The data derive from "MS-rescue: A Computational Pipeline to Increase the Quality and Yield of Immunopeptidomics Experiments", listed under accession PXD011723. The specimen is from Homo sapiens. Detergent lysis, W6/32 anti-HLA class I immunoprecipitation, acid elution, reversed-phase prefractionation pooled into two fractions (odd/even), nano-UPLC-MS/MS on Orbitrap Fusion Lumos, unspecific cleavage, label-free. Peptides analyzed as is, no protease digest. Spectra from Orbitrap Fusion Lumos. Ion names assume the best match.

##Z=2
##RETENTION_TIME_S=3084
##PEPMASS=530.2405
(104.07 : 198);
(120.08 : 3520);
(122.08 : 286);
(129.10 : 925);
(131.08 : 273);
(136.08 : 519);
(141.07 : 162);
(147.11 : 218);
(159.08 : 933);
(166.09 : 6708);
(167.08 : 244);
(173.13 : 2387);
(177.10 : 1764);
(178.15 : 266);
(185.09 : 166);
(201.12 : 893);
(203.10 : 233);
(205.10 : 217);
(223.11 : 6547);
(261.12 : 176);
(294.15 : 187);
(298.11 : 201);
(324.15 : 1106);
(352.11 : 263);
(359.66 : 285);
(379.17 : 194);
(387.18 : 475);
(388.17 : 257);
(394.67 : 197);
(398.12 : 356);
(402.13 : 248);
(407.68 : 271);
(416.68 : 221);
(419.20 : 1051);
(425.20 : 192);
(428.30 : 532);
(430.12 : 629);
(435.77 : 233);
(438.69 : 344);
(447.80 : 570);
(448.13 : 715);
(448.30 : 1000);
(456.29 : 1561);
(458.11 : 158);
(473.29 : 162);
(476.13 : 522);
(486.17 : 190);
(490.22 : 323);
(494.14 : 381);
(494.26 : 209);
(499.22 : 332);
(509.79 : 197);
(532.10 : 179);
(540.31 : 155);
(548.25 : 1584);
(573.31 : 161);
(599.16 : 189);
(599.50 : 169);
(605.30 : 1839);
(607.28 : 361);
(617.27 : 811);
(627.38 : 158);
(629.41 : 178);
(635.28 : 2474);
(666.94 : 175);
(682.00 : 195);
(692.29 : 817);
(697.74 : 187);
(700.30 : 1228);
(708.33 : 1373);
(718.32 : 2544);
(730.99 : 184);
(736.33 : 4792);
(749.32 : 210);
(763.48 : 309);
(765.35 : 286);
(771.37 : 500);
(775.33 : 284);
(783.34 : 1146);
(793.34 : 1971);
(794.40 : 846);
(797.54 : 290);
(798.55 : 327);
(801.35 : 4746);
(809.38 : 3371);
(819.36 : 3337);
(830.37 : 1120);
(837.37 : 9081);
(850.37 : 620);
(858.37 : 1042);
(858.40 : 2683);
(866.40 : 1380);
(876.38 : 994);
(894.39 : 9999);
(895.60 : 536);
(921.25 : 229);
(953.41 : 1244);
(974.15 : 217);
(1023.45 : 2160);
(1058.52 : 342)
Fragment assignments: [(166.09, "y1 +F"), (223.11, "y2 +G"), (324.15, "y3 +T"), (425.20, "y4 +T"), (419.20, "b3 +RFD"), (548.25, "b4 +E"), (635.28, "b5 +S"), (736.33, "b6 +T"), (837.37, "b7 +T"), (894.39, "b8 +G"), (205.10, "y2-H2O"), (617.27, "b5-H2O"), (718.32, "b6-H2O"), (359.66, "b6-H2O++"), (819.36, "b7-H2O"), (876.38, "b8-H2O"), (438.69, "b8-H2O++"), (607.28, "a5"), (708.33, "a6"), (809.38, "a7"), (866.40, "a8"), (131.08, "internal-TG-CO"), (141.07, "internal-TG-H2O"), (159.08, "internal-TG"), (185.09, "internal-TT-H2O"), (203.10, "internal-TT"), (120.08, "Imm-F")]
Likeliest peptide: RFDESTTGF, 99%
Formula: C46H66N12O17
Monoisotopic mass: 1058.4669 Da
Mass error: -0.4 ppm
Cleavages seen: 6 of 8
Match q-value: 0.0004